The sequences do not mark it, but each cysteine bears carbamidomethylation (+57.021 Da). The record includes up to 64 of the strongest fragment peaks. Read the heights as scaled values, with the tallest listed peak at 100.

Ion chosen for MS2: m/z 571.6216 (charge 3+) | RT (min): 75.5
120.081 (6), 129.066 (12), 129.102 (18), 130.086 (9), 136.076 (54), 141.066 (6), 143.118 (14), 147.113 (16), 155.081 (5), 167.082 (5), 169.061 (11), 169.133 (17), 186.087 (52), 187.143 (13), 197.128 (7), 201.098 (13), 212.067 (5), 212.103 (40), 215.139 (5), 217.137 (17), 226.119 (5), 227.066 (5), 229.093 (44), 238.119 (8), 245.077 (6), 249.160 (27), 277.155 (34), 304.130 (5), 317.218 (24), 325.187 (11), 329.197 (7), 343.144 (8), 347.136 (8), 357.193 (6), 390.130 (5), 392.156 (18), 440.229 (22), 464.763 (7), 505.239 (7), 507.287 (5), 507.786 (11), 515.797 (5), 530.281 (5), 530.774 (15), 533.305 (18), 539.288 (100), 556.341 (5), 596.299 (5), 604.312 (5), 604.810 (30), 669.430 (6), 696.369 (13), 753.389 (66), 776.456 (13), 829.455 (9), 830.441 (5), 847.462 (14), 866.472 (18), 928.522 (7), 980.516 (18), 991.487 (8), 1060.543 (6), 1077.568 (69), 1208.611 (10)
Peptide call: [Carbamyl]-GQYLMPNIGYGSNKK [moderate]
Neutral mass: 1711.843 Da
Peak annotations: 539.288 y10²⁺ | 1077.568 y10 | 753.389 y7 | 136.076 imm(Y) | 229.093 b2 | 212.103 int. PN | 277.155 int. YL | 604.810 y11²⁺ | 249.160 int. YL-CO | 129.102 y1-H2O | 866.472 y8 | 533.305 y5 | 392.156 b3 | 980.516 y9 | 147.113 y1 | 530.774 y10-NH3²⁺ | 696.369 y6 | 201.098 a2 | 325.187 int. PNI | 1208.611 y11 | 130.086 y1-NH3 | 343.144 int. MPN | 505.239 b4 | 1060.543 y10-NH3 | 530.281 y10-H2O²⁺ | 212.067 b2-NH3 | 596.299 y11-NH3²⁺

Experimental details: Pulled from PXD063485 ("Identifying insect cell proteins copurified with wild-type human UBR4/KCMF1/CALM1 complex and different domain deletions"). The sample derives from Trichoplusia ni. Sample conditions: strain: High Five cells; material: purified recombinant human UBR4/KCMF1/CALM1 complex with copurified insect proteins; extract: HisTrap affinity and size-exclusion purification. Proteolytic enzyme: trypsin. Setup: Orbitrap Exploris 480, HCD.